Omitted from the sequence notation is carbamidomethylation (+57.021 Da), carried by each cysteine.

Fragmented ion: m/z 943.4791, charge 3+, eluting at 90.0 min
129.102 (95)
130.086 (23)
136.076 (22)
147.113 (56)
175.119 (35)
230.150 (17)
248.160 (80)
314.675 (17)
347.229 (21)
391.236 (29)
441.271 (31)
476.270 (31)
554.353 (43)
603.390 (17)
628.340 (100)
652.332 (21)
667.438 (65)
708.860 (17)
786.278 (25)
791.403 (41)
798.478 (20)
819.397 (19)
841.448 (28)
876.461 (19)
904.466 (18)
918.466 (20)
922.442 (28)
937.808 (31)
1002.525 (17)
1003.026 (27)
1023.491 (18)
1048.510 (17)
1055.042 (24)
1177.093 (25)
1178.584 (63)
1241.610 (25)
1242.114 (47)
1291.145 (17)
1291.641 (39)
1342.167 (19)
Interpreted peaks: 147.113 (y1 +K); 248.160 (y2 +T); 347.229 (y3 +V); 476.270 (y4 +E); 841.448 (y16++); 1055.042 (y20++); 652.332 (b11++); 904.466 (b17++); 1002.525 (b19++ +PV); 1177.093 (b22++ +SFD); 1241.610 (b23++ +E); 1291.145 (b24++ +V); 129.102 (y1-H2O); 130.086 (y1-NH3); 230.150 (y2-H2O); 1342.167 (y25-NH3++); 937.808 (p-NH3+++); 1003.026 (b19++ iso1); 1242.114 (b23++ iso1); 1291.641 (b24++ iso1)
Candidate: KGFCQVNVVDRPGPPVGPVSFDEVTK (highly likely)
Mods: only the fixed ones | Molecular formula: C126H198N34O38S | Calculated monoisotopic mass: 2827.4327 Da | Share of listed intensity explained: 51% | Cleavages seen: 9 of 25 | Protein match: Titin (TTN, Q8WZ42) | Residues: 17828-17853 | Protein's organism: Homo sapiens | Precursor neutral mass: 2827.415 Da | Order not fixed by the main ion series: K1-V6, N7-D10, P12-G17, P18-V19, S20-D22

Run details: Sample from Homo sapiens. Recorded for this sample: method: strong cation exchange fractionation; extract: strong cation exchange peptide fraction; fraction: SCX fraction X. The protease used was trypsin. Acquired with HCD fragmentation.